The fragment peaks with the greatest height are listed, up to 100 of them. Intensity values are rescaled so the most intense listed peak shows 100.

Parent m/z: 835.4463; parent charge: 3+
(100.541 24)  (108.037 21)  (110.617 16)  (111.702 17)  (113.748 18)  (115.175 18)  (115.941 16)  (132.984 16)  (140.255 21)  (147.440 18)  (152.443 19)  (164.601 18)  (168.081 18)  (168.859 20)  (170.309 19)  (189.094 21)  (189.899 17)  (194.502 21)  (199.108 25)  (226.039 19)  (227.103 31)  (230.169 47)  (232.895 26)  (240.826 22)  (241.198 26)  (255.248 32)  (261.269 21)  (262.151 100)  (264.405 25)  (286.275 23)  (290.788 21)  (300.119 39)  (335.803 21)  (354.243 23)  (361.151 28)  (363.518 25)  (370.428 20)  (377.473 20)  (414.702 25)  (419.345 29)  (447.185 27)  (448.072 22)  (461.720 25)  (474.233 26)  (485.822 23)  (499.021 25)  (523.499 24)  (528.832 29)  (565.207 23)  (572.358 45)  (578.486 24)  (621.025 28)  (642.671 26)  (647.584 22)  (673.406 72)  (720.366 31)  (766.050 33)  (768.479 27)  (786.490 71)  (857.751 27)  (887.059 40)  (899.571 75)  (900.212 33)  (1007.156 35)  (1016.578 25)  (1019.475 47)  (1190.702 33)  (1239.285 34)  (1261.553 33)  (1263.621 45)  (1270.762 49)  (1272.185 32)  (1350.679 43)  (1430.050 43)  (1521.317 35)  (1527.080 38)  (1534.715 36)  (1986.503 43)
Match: [TMT6plex]-TLQTLLVNPEFPSDFVPDSR
Confidence: confident
Error: +0.4 ppm
Backbone bonds with an ion: 10 of 19
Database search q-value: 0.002
From protein: CD109 antigen (MGAL_10B063223, A0A8B6BTN2)
Residues: 435-454
Observed mass: 2503.317 Da
Termini: one end was not made by the enzyme
Order taken from the database: T1-Q3, V7-F11, S13-D14, F15-V16, S19-R20
Matched peaks: 189.094 is y3++, 230.169 is tag ion, 262.151 is y2, 300.119 is internal PSD, 447.185 is internal FPSD, 461.720 is y8++, 474.233 is y4, 572.358 is b3, 673.406 is b4, 720.366 is y6, 768.479 is b5-H2O, 786.490 is b5, 899.571 is b6, 1019.475 is y9

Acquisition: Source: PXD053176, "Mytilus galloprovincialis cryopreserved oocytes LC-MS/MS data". The specimen is from Mytilus galloprovincialis. Experimental condition: material: oocytes; multiplexed conditions: seawater control, DMSO 1.5 M, ethylene glycol 1.5 M, each cryoprotectant with flash freezing or monitored slow freezing; fraction: 5. Proteins were digested with trypsin. MS/MS acquired on LTQ Orbitrap Elite.